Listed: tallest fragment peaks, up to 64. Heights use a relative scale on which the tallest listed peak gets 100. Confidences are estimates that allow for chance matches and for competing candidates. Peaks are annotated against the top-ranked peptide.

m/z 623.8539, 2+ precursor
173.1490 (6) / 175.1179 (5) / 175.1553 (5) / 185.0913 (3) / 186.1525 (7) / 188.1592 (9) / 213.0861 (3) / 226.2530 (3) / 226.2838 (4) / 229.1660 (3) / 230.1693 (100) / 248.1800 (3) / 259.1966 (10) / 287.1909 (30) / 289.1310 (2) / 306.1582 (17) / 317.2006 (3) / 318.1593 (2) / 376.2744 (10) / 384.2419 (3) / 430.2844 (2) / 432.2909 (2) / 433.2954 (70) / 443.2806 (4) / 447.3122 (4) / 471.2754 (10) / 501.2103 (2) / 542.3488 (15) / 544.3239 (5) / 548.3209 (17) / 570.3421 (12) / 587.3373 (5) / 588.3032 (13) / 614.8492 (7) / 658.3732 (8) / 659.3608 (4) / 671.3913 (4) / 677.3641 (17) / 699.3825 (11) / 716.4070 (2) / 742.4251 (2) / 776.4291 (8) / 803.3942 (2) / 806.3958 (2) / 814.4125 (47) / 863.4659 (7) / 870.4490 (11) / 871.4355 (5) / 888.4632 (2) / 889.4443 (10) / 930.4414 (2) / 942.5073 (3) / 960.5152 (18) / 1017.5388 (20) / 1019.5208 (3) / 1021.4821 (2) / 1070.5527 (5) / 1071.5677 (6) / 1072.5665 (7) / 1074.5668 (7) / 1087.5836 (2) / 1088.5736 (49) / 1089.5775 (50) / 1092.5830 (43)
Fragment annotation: 376.27 -> y1 +K[TMT6plex], 433.30 -> y2 +G, 548.32 -> y3 +D, 677.36 -> y4 +E, 776.43 -> y5 +V, 863.47 -> y6 +S, 960.52 -> y7 +P, 287.19 -> b1 +[TMT6plex]-G, 384.24 -> b2 +P, 471.28 -> b3 +S, 570.34 -> b4 +V, 699.38 -> b5 +E, 814.41 -> b6 +D, 871.44 -> b7 +G, 659.36 -> y4-H2O, 942.51 -> y7-H2O, 259.20 -> a1, 443.28 -> a3, 542.35 -> a4, 671.39 -> a5, 614.85 -> prec-H2O^2, 230.17 -> cleaved tag
Match: [TMT6plex]-GPSVEDGK[TMT6plex], confident
Mods: a TMT 6/10/11-plex tag on the N-terminus and a TMT 6/10/11-plex tag on K8
Theoretical neutral mass: 1245.6971 Da
Intensity explained: 54%
Bonds covered: 7 of 7
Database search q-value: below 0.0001
Neutral mass: 1245.693 Da

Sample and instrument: In terms of species, the sample is from Homo sapiens. Protease used: trypsin. Note that the data were acquired on Orbitrap Fusion with HCD fragmentation.